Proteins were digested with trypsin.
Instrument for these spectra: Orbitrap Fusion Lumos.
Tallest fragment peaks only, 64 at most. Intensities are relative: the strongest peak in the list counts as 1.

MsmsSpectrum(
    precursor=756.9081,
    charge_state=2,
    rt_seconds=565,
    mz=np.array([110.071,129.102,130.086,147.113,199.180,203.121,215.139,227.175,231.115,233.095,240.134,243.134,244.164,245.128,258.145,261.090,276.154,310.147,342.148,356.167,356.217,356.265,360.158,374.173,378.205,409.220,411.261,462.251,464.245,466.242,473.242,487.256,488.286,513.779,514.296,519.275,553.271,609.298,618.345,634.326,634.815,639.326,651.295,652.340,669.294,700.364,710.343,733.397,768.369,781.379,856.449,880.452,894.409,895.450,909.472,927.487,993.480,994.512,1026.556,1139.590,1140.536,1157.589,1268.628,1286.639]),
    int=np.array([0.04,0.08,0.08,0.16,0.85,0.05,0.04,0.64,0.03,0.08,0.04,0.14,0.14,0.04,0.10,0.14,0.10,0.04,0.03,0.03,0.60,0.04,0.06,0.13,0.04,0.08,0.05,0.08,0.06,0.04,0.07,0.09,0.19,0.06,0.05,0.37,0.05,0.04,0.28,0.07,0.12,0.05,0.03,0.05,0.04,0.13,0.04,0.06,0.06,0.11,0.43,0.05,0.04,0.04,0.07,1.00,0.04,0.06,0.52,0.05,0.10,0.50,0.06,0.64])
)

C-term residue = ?
Lysine, K.

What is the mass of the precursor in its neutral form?
The m/z less the proton mass (1.00728), all multiplied by 2, is 1511.802 Da.

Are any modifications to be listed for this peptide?
No modification to report.

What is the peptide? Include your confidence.
LLEMVATHVGSVEK (near certain, 99%)

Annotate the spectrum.
y1 = 147.113, y2 = 276.154, y4 = 462.251, y5 = 519.275, y6 = 618.345, y7²⁺ = 378.205, y8 = 856.449, y9 = 927.487, y9²⁺ = 464.245, y10 = 1026.556, y10²⁺ = 513.779, y11 = 1157.589, y12 = 1286.639, y13²⁺ = 700.364, b2 = 227.175, b3 = 356.217, b4 = 487.256, y1-H2O = 129.102, y1-NH3 = 130.086, y2-H2O = 258.145, y9-H2O = 909.472, y11-H2O = 1139.590, y12-H2O = 1268.628, y12-H2O²⁺ = 634.815, a2 = 199.180, internal MV-CO = 203.121, internal LE-CO = 215.139, internal MV = 231.115, internal EM-CO = 233.095, internal LE = 243.134, internal EM = 261.090, internal ATH = 310.147, internal EMV-H2O = 342.148, internal EMV = 360.158, internal LEM = 374.173, internal VATH = 409.220, internal LEMV = 473.242, imm(H) = 110.071

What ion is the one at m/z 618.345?
m/z: 618.345 | Ion: y6 | Description: the last 6 residues (VGSVEK), charge 1+

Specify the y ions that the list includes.
y1, y2, y4, y5, y6, y7, y8, y9, y10, y11, y12 and y13.

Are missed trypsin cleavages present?
No.

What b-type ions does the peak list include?
b2, b3 and b4.